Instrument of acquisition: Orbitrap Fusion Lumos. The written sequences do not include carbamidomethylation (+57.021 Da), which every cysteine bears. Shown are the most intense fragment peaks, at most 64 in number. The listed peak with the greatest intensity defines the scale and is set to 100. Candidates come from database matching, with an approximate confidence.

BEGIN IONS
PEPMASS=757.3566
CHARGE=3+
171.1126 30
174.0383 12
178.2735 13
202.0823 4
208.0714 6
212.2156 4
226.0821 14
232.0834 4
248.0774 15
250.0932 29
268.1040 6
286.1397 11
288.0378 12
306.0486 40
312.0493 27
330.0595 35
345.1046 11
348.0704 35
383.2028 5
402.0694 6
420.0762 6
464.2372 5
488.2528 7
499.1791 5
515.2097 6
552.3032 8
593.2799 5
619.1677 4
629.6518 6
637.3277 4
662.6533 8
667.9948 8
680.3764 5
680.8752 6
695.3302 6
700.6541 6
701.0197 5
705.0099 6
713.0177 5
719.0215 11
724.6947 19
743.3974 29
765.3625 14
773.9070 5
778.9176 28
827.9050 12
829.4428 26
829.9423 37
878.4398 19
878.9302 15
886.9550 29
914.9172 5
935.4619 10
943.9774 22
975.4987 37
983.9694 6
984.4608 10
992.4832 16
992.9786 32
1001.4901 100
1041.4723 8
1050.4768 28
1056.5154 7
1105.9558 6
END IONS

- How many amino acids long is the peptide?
  Length: 22 residues.

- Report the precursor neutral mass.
  Subtract 1.00728 from the m/z and multiply the result by 3: 2269.048 Da.

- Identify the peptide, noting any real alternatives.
  1. AVDNDTAGS(ph)AGKKPLATESTEK (99%)

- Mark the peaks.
  171.1126 → b2
286.1397 → b3
345.1046 → int(DND)
464.2372 → y4
488.2528 → y9 2+
515.2097 → b5
552.3032 → y10 2+
593.2799 → y5
680.3764 → y13 2+
680.8752 → y13 2+ isotope
700.6541 → y20 3+
724.6947 → precursor-H3PO4 3+
743.3974 → y15-H3PO4 2+
765.3625 → y7
778.9176 → y16-H3PO4 2+
827.9050 → y16 2+
829.4428 → y17-H3PO4 2+
829.9423 → y17-H3PO4 2+ isotope
878.4398 → y8
886.9550 → y18-H3PO4 2+
943.9774 → y19-H3PO4 2+
975.4987 → y9
1001.4901 → y20-H3PO4 2+
1041.4723 → y20-H2O 2+
1050.4768 → y20 2+